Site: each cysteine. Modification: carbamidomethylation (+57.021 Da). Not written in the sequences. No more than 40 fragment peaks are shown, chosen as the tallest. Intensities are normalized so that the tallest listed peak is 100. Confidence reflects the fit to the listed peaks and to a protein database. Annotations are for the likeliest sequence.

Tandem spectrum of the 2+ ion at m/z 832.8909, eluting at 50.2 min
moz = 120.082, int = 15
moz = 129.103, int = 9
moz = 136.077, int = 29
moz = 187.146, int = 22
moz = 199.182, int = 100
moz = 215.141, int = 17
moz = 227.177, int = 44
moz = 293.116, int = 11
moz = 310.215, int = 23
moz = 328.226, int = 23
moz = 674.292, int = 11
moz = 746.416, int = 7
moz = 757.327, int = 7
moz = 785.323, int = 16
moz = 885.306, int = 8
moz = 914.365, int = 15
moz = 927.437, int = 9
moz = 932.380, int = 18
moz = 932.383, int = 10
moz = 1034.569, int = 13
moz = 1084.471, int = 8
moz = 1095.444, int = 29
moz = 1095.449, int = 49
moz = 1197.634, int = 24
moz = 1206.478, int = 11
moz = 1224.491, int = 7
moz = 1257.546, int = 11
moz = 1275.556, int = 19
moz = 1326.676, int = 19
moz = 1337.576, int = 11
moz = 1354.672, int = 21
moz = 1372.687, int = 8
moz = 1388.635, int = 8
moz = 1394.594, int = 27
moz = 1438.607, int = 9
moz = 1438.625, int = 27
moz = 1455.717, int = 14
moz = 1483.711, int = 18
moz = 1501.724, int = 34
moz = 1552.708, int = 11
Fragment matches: no ion series assigned
Top candidate: unidentified
Precursor neutral mass: 1663.767 Da

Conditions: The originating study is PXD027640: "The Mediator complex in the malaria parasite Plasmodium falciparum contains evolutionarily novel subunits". The sample was obtained from Plasmodium falciparum 3D7. Co-immunoprecipitation of HA-tagged PfMed31 from P. falciparum 3D7 parasites; bound proteins analysed by LC-MS/MS on a Q Exactive. Sample conditions: strain: 3D7; genotype: PfMed31 HA-tagged; treatment: bait: PfMed31-HA. The enzyme used for digestion was trypsin. Recorded on Q Exactive.